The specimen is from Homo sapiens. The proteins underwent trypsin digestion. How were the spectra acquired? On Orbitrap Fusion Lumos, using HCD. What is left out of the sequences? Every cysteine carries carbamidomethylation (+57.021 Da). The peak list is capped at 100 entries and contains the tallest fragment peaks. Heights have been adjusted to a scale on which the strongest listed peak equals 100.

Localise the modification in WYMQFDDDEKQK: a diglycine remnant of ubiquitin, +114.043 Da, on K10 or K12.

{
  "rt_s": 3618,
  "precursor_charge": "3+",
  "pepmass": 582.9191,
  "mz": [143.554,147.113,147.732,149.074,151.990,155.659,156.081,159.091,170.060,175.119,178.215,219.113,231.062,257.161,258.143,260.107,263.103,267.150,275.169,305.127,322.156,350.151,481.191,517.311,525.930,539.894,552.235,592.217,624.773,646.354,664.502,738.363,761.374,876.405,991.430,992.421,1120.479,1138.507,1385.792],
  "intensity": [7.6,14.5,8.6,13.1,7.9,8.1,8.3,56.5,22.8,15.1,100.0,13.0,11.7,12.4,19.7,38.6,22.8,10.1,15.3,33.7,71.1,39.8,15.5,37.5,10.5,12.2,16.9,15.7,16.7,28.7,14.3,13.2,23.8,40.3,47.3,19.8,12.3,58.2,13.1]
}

Judged by y1 at 147.113 and y2 at 275.169, the fit is to K10 and not to K12. With the modification at K10, the peptide reads WYMQFDDDEK[GG]QK.

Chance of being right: 99%
Fragment ions: y1 = 147.11, y2 = 275.17, y3 = 517.31, y4 = 646.35, y5 = 761.37, y6 = 876.41, y7 = 991.43, y8 = 1138.51, b2 = 350.15, b3 = 481.19, y2-H2O = 257.16, y2-NH3 = 258.14, y8-H2O = 1120.48, y9-H2O++ = 624.77, b4-NH3 = 592.22, a2 = 322.16, int(DD) = 231.06, int(MQ) = 260.11, int(FD) = 263.10, immonium W = 159.09